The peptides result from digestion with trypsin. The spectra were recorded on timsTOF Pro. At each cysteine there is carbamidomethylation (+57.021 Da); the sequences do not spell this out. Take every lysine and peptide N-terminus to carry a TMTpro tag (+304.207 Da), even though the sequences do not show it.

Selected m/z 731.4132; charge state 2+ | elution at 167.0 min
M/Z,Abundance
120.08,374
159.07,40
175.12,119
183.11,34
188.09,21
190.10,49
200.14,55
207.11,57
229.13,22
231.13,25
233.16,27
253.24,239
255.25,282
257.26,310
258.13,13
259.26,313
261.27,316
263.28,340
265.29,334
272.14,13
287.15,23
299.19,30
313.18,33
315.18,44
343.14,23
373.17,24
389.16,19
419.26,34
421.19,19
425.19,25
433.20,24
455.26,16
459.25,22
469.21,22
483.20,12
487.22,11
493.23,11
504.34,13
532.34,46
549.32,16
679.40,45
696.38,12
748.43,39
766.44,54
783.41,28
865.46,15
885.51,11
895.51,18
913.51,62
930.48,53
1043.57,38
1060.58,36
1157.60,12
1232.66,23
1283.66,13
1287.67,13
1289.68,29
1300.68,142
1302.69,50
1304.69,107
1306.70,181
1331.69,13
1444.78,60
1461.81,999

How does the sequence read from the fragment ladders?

Taking the precursor at m/z 731.4132 with its charge of 2+, we get a neutral mass of 1460.812 Da.

Reading the y ions from the C-terminus, with water plus a proton (19.018) as the start:
y1 175.12: +156.10 = R
y? 549.32: +374.20 = a stretch of undetermined residues
y? 696.38: +147.06 = F
y? 783.41: +87.03 = S
y? 930.48: +147.07 = F
y? 1043.57: +113.09 = L/I
From: last y ion; to: whole peptide (MH+); difference: 418.25 = N with the terminal +304.21

b series, N-terminal residue first, counted from a proton (1.007):
b1 419.26: +418.25 = N with the terminal +304.21
b2 532.34: +113.08 = L/I
b3 679.40: +147.06 = F
b4 766.44: +87.04 = S
b5 913.51: +147.07 = F
b6 1060.58: +147.07 = F
From the final b ion to the full peptide (MH+, water subtracted): 383.23 = a stretch of undetermined residues

From b 1060.58, y 175.12 and the neutral mass: 227.13 = perhaps A + R, or L/I + N, or Q + V (order unknown)

These steps get as far as NLFSFF[gap 227.13]R, leaving the gaps open. Any L could be I.

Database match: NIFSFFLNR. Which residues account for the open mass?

The gap of 227.13 is LN, calculated 227.127.
Calculated mass 1460.810 Da; observed 1460.812 Da.

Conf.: 99%
Fragment matches:
m/z 175.12: y1 +R
m/z 549.32: y4 +FLN
m/z 696.38: y5 +F
m/z 783.41: y6 +S
m/z 930.48: y7 +F
m/z 1043.57: y8 +I
m/z 419.26: b1 +N
m/z 532.34: b2 +I
m/z 679.40: b3 +F
m/z 766.44: b4 +S
m/z 913.51: b5 +F
m/z 1060.58: b6 +F
m/z 272.14: y2-NH3
m/z 748.43: b4-H2O
m/z 895.51: b5-H2O
m/z 504.34: a2
m/z 885.51: a5
m/z 1461.81: parent
m/z 120.08: imm F